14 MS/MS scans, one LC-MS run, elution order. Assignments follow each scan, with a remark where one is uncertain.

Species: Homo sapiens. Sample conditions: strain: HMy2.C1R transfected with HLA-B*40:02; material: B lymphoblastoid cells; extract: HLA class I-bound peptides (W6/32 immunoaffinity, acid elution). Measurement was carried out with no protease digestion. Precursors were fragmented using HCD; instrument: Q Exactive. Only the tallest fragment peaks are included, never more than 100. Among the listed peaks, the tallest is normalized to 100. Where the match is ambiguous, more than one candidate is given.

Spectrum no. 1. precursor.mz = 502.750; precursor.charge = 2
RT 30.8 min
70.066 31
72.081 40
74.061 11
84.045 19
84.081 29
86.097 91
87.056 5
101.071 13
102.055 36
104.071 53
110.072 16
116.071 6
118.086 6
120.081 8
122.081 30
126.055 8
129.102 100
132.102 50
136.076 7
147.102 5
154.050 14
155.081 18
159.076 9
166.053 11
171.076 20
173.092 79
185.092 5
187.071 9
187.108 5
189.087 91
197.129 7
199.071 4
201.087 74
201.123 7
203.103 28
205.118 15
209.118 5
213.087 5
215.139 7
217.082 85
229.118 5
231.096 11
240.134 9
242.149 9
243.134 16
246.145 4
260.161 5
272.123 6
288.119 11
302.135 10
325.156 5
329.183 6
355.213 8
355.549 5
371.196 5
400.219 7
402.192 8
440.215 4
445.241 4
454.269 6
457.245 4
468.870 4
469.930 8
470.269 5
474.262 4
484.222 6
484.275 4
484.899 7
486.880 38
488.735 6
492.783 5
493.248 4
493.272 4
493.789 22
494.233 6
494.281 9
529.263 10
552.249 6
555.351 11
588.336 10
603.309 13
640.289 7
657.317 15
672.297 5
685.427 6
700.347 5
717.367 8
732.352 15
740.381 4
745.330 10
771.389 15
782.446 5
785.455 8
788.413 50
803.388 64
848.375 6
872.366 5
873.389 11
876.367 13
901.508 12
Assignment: SEAEKAEQI - 85%
Bond coverage: 5 of 8
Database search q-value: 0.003
Source protein: Stomatin-like protein 2, mitochondrial (STOML2, Q9UJZ1)
Peaks accounted for:
  132.102 y1 +I
  260.161 y2 +Q
  588.336 y5 +KAE
  717.367 y6 +E
  788.413 y7 +A
  217.082 b2 +SE
  288.119 b3 +A
  745.330 b7
  873.389 b8 +Q
  242.149 y2-H2O
  243.134 y2-NH3
  371.196 y3-H2O
  700.347 y6-NH3
  771.389 y7-NH3
  199.071 b2-H2O
  189.087 a2
  494.233 p-NH3(2+)
  329.183 internal AEK
  400.219 internal AEKA
  84.045 immonium E-H2O
  84.081 immonium K-NH3
  86.097 immonium L/I
  101.071 immonium Q
  102.055 immonium E

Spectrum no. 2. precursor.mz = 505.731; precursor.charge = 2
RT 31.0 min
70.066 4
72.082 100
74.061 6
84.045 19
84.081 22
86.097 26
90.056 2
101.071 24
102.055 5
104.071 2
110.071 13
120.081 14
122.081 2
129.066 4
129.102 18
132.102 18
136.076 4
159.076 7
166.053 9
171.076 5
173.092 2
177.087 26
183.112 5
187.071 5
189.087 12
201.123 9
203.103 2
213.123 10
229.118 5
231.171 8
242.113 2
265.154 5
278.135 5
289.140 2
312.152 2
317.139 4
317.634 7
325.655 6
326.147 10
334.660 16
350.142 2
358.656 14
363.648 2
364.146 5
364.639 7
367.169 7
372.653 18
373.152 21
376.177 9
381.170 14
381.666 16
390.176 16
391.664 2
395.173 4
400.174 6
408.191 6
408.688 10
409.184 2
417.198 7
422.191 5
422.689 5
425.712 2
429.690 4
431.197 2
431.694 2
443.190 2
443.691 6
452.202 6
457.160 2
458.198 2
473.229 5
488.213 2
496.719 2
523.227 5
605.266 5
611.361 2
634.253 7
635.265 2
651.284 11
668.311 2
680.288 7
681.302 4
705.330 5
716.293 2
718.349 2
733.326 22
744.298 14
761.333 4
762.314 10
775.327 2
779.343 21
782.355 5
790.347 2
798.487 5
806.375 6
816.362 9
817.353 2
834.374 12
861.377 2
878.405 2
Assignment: GERDFQTSA - 95%
Bond coverage: 6 of 8
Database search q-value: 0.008
Source protein: KAT8 regulatory NSL complex subunit 3 (KANSL3, Q9P2N6)
Peaks accounted for:
  90.056 y1 +A
  177.087 y2 +S
  278.135 y3 +T
  187.071 b2 +GE
  458.198 b4 +RD
  605.266 b5 +F
  733.326 b6 +Q
  367.169 b6(2+)
  834.374 b7 +T
  806.375 y7-H2O
  326.147 b3-NH3
  716.293 b6-NH3
  358.656 b6-NH3(2+)
  816.362 b7-H2O
  817.353 b7-NH3
  408.688 b7-H2O(2+)
  409.184 b7-NH3(2+)
  452.202 b8-H2O(2+)
  159.076 a2
  705.330 a6
  496.719 p-H2O(2+)
  74.061 immonium T
  84.045 immonium E-H2O
  101.071 immonium Q
  102.055 immonium E
  120.081 immonium F

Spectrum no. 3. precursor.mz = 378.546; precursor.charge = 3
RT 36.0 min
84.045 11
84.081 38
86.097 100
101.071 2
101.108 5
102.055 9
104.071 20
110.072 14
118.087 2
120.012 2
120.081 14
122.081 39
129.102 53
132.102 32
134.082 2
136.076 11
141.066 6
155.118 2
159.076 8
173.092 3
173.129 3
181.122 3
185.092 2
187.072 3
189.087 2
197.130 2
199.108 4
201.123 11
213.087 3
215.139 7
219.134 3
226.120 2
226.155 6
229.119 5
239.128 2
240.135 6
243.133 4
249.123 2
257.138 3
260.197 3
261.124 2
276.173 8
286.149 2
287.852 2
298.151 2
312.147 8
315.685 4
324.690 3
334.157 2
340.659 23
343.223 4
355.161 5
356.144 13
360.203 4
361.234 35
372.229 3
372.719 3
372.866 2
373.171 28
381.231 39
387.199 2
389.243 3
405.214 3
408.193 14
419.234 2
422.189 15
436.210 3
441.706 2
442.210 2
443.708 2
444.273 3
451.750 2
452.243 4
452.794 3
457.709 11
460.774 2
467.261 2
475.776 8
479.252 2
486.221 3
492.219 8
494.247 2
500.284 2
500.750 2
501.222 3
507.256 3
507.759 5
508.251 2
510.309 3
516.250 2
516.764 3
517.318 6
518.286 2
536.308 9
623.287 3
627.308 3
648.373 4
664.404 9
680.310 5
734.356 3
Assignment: KEDPKFKEL - 95%
Bond coverage: 5 of 8
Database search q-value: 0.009
Source protein: Beta-parvin (PARVB, Q9HBI1)
Peaks accounted for:
  132.102 y1 +L
  389.243 y3 +KE
  536.308 y4 +F
  664.404 y5 +K
  381.231 y6(2+) +P
  373.171 b3 +KED
  243.133 y2-H2O
  372.229 y6-H2O(2+)
  372.719 y6-NH3(2+)
  240.135 b2-H2O
  355.161 b3-H2O
  356.144 b3-NH3
  101.108 a1
  372.866 p-NH3(3+)
  387.199 internal FKE-H2O
  405.214 internal FKE
  84.045 immonium E-H2O
  84.081 immonium K-NH3
  86.097 immonium L/I
  102.055 immonium E
  120.081 immonium F

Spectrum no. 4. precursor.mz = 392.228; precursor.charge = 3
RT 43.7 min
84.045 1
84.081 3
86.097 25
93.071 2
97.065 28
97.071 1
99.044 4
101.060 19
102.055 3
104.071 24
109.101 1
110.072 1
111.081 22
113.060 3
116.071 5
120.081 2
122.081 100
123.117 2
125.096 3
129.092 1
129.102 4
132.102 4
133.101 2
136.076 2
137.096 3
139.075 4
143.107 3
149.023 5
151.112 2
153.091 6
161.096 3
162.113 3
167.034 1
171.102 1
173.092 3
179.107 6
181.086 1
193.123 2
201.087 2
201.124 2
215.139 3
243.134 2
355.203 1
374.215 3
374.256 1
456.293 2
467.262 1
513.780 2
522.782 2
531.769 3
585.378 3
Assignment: unassigned

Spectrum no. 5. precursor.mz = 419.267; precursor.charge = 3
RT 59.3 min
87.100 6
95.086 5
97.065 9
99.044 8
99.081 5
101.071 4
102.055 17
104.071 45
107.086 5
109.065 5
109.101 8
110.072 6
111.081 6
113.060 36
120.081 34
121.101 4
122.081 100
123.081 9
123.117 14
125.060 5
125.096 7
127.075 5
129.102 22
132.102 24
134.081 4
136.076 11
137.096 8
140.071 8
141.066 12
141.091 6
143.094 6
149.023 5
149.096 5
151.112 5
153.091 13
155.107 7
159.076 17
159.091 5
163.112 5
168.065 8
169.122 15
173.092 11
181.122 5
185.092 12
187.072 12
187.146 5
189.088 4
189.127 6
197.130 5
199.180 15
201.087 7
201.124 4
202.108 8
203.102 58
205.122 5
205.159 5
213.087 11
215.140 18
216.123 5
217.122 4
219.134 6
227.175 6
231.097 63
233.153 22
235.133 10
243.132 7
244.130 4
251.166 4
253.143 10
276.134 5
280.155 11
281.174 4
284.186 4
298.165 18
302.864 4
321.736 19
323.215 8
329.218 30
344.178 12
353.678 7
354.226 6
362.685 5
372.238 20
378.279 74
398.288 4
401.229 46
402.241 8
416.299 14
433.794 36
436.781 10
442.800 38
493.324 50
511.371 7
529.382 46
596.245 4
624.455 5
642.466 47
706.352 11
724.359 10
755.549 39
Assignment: no confident match

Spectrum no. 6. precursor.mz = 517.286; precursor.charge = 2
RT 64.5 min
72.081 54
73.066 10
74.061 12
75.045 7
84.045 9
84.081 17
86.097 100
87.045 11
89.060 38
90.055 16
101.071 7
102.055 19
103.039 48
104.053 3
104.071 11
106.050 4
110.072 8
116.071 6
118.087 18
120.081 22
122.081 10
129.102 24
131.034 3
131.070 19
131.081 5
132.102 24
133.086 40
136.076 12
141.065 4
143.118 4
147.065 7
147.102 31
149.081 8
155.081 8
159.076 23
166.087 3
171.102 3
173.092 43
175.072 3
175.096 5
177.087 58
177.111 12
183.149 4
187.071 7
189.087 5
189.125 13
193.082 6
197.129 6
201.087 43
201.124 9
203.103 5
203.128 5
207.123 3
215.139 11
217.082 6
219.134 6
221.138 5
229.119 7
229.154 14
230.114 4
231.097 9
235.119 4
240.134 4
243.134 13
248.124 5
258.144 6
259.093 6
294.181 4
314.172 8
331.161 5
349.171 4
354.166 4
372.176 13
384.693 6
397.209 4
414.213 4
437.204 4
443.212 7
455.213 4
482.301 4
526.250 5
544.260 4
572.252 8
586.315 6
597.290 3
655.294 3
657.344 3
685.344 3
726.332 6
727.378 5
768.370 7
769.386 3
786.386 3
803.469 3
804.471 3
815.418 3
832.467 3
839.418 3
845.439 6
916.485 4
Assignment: unknown

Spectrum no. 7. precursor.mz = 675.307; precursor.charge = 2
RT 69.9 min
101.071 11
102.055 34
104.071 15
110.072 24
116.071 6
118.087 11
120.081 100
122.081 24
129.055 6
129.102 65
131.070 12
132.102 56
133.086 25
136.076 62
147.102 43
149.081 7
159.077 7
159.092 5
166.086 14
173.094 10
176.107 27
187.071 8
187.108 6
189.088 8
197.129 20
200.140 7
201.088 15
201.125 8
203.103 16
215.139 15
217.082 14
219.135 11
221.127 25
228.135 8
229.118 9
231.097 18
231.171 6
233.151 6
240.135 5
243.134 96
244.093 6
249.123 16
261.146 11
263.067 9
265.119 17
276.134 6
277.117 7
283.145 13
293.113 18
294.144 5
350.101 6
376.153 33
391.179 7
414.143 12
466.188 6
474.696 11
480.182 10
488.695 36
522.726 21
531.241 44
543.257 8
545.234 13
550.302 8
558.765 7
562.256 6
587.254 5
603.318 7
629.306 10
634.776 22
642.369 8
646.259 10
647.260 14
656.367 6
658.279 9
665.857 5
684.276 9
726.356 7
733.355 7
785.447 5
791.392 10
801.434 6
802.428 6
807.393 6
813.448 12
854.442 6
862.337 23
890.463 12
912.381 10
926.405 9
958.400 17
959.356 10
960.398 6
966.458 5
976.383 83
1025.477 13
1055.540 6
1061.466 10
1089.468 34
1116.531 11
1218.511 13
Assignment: YEIHDGM(+15.99)NLEL - 95%
Bond coverage: 7 of 10
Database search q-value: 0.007
Source protein: Ubiquitin-like protein 5 (UBL5, Q9BZL1)
Peaks accounted for:
  132.102 y1 +L
  261.146 y2 +E
  293.113 b2 +YE
  543.257 b4 +IH
  658.279 b5 +D
  862.337 b7 +GM(+15.99)
  976.383 b8 +N
  488.695 b8(2+)
  1089.468 b9 +L
  545.234 b9(2+)
  1218.511 b10 +E
  243.134 y2-H2O
  926.405 y8-H2O
  912.381 b8-CH4SO
  959.356 b8-NH3
  480.182 b8-NH3(2+)
  265.119 a2
  1061.466 a9
  102.055 immonium E
  110.072 immonium H
  136.076 immonium Y

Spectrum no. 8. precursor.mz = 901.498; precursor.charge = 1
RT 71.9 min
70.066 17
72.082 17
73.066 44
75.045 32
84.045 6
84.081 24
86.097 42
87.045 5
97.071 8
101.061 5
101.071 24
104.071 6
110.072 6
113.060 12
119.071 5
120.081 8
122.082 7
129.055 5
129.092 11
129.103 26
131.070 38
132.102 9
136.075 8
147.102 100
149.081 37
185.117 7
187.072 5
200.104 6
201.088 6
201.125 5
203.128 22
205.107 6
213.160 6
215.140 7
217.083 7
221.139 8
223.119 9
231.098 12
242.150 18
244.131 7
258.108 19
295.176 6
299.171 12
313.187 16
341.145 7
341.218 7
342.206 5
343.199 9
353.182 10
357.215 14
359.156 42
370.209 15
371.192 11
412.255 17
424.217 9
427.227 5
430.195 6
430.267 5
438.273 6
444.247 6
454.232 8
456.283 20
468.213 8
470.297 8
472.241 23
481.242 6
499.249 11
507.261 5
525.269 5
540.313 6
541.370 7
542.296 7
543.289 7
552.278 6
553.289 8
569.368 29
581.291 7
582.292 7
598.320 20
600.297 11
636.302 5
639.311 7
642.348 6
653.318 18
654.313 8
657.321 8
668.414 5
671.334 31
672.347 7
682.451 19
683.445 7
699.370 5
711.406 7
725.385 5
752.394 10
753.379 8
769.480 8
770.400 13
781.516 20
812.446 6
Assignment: TEQLQAVL - 95%
Bond coverage: 6 of 7
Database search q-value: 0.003
Source protein: WD repeat-containing protein 18 (WDR18, Q9BV38)
Peaks accounted for:
  132.102 y1 +L
  430.267 y4 +QAV
  231.098 b2 +TE
  359.156 b3 +Q
  472.241 b4 +L
  600.297 b5 +Q
  671.334 b6 +A
  770.400 b7 +V
  213.160 y2-H2O
  412.255 y4-H2O
  454.232 b4-H2O
  582.292 b5-H2O
  653.318 b6-H2O
  654.313 b6-NH3
  752.394 b7-H2O
  753.379 b7-NH3
  444.247 a4
  299.171 internal QAV
  313.187 internal LQA
  353.182 internal EQL-H2O
  370.209 internal QLQ
  371.192 internal EQL
  499.249 internal EQLQ
  72.082 immonium V
  84.045 immonium E-H2O
  86.097 immonium L/I
  101.071 immonium Q

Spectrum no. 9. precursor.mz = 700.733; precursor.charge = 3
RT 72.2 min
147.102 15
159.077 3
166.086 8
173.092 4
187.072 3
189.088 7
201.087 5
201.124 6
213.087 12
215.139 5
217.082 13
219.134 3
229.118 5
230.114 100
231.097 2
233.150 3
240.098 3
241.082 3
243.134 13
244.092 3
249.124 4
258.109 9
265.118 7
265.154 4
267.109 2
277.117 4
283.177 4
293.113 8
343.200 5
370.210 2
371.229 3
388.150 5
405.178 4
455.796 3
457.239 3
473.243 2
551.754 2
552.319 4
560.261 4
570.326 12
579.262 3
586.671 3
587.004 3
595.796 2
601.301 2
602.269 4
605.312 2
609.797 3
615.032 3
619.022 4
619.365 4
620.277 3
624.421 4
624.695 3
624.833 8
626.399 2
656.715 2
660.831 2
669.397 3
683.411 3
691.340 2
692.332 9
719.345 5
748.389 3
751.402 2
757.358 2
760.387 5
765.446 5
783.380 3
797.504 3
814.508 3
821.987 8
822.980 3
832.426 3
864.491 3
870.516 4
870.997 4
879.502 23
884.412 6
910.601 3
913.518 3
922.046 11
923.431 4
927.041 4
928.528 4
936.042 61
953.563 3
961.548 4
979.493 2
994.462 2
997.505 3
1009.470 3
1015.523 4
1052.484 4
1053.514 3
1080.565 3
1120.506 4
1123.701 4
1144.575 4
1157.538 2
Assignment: VSRVLNKLGGVKYDIDLPN - 98%
Bond coverage: 9 of 18
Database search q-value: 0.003
Source protein: Copper transport protein ATOX1 (ATOX1, O00244)
Peaks accounted for:
  230.114 y2 +PN
  343.200 y3 +L
  669.397 b6
  797.504 b7 +K
  455.796 b8(2+) +L
  1123.701 b11 +GGV
  626.399 b12(2+) +K
  765.446 b14(2+) +YD
  821.987 b15(2+) +I
  879.502 b16(2+) +D
  936.042 b17(2+) +L
  213.087 y2-NH3
  870.997 b16-NH3(2+)
  927.041 b17-H2O(2+)
  201.124 internal DI-CO
  229.118 internal DI
Another precursor seems to contribute: QEFLTDM(+15.99)KQVF (2+), giving y1 166.086, b2 258.109, y2 265.154, b3 405.178, y8 997.505, b8 1009.470, y9 1144.575

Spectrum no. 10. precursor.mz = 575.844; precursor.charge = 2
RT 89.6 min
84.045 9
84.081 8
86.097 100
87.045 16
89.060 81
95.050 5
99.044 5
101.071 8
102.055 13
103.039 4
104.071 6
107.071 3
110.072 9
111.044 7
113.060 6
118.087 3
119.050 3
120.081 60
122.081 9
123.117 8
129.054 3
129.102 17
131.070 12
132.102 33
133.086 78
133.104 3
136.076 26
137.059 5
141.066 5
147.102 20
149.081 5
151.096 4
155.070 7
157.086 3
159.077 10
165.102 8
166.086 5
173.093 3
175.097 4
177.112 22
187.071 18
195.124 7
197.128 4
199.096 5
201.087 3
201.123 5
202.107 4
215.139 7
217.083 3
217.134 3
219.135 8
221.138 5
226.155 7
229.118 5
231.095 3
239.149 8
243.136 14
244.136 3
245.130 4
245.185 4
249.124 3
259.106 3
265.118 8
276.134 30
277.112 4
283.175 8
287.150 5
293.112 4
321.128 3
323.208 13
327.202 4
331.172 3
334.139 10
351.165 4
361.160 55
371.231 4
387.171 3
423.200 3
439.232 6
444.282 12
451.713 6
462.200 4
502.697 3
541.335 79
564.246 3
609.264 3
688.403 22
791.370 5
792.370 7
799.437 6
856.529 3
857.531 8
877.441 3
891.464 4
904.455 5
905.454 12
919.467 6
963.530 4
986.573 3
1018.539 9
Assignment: no peptide assigned

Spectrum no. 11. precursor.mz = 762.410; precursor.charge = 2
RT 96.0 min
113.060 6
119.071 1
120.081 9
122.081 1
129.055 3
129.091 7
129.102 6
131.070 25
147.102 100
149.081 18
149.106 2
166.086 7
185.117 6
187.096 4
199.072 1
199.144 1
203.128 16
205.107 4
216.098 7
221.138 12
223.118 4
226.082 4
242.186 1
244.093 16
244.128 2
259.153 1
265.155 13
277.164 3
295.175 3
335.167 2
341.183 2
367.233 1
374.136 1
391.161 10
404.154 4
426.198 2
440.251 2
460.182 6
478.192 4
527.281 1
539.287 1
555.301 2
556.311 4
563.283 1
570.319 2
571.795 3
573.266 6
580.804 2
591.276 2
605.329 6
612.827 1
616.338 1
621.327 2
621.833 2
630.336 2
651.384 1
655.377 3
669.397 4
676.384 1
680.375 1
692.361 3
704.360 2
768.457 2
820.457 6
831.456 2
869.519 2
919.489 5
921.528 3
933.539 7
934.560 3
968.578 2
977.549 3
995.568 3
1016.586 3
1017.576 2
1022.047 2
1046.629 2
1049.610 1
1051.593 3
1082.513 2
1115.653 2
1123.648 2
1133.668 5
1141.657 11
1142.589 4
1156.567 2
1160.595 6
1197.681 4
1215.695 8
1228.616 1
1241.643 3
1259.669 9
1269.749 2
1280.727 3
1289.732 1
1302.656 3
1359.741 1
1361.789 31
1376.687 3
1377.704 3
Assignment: NEFSILKSPGSVVF - 99%
Bond coverage: 10 of 13
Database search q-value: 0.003
Source protein: Renin receptor (ATP6AP2, O75787)
Peaks accounted for:
  166.086 y1 +F
  265.155 y2 +V
  605.329 y6
  692.361 y7 +S
  820.457 y8 +K
  933.539 y9 +L
  1046.629 y10 +I
  1280.727 y12 +FS
  244.093 b2 +NE
  391.161 b3 +F
  478.192 b4 +S
  591.276 b5 +I
  704.360 b6 +L
  919.489 b8 +KS
  1160.595 b11 +PGS
  580.804 b11(2+)
  1259.669 b12 +V
  630.336 b12(2+)
  1115.653 y11-H2O
  226.082 b2-H2O
  374.136 b3-NH3
  460.182 b4-H2O
  573.266 b5-H2O
  1142.589 b11-H2O
  571.795 b11-H2O(2+)
  1241.643 b12-H2O
  621.327 b12-H2O(2+)
  216.098 a2
  563.283 a5
  244.128 internal GSV
  341.183 internal PGSV
  440.251 internal PGSVV
  120.081 immonium F
  621.833 b12-H2O(2+) M+1

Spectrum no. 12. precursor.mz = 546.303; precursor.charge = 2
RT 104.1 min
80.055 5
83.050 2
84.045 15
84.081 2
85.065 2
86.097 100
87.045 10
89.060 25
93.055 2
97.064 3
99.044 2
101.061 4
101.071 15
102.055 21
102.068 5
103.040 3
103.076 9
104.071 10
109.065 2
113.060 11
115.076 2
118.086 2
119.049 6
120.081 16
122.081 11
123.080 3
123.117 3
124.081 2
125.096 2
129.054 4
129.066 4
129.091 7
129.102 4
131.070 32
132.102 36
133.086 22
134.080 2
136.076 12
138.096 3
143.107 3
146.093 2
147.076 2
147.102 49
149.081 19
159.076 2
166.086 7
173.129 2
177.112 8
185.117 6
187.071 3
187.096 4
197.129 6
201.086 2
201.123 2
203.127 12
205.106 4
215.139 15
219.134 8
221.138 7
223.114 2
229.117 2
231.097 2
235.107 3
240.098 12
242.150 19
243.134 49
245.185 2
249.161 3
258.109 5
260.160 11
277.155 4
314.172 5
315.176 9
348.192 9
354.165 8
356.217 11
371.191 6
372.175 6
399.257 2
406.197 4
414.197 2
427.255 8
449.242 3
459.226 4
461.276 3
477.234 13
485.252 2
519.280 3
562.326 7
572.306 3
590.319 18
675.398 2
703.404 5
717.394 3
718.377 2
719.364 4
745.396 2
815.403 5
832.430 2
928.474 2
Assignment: IELAYLEQL - 98%
Bond coverage: 7 of 8
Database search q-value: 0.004
Source protein: Deoxyguanosine kinase, mitochondrial (DGUOK, Q16854)
Peaks accounted for:
  132.102 y1 +L
  260.160 y2 +Q
  243.134 b2 +IE
  356.217 b3 +L
  427.255 b4 +A
  590.319 b5 +Y
  703.404 b6 +L
  242.150 y2-H2O
  371.191 y3-H2O
  372.175 y3-NH3
  718.377 y6-H2O
  719.364 y6-NH3
  572.306 b5-H2O
  215.139 a2
  399.257 a4
  562.326 a5
  314.172 internal ELA
  348.192 internal LAY
  406.197 internal YLE
  461.276 internal LAYL
  477.234 internal ELAY
  84.045 immonium E-H2O
  86.097 immonium L/I
  101.071 immonium Q
  102.055 immonium E
  136.076 immonium Y

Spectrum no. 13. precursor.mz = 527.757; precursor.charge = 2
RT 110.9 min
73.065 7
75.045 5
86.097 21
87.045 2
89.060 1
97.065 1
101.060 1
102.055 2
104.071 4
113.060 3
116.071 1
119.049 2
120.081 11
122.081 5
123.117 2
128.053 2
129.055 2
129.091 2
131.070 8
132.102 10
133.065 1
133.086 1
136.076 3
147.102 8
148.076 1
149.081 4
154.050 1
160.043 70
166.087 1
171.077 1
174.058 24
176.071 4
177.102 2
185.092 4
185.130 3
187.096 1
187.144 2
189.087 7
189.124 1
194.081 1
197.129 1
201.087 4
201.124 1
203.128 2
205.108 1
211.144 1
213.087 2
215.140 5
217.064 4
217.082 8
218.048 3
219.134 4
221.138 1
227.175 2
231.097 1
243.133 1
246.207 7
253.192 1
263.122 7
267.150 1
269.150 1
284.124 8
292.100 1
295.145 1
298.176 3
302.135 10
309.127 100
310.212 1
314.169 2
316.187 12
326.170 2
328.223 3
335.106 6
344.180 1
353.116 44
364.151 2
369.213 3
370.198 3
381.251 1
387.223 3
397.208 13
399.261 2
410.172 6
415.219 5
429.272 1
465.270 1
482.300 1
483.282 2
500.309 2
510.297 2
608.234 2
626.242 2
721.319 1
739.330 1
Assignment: SEFFDLPSL - 95%
Bond coverage: 6 of 8
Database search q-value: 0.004
Source protein: GDP-fucose protein O-fucosyltransferase 2 (POFUT2, Q9Y2G5)
Peaks accounted for:
  132.102 y1 +L
  219.134 y2 +S
  316.187 y3 +P
  429.272 y4 +L
  217.082 b2 +SE
  364.151 b3 +F
  626.242 b5 +FD
  739.330 b6 +L
  201.124 y2-H2O
  298.176 y3-H2O
  608.234 b5-H2O
  721.319 b6-H2O
  189.087 a2
  86.097 immonium L/I
  102.055 immonium E
  120.081 immonium F

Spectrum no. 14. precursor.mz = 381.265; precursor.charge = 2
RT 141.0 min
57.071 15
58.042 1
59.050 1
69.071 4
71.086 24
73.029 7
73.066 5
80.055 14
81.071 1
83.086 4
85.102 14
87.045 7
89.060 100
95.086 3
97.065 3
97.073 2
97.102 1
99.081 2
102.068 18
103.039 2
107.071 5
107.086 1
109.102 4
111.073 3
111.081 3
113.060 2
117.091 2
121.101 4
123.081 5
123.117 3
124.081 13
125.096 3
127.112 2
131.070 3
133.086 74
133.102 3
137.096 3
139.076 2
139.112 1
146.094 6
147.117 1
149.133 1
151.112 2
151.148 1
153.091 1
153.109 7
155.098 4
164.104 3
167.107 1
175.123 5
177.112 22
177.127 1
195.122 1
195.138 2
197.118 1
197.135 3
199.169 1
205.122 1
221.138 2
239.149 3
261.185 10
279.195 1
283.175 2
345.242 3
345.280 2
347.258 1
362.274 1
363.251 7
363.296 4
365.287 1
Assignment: no peptide assigned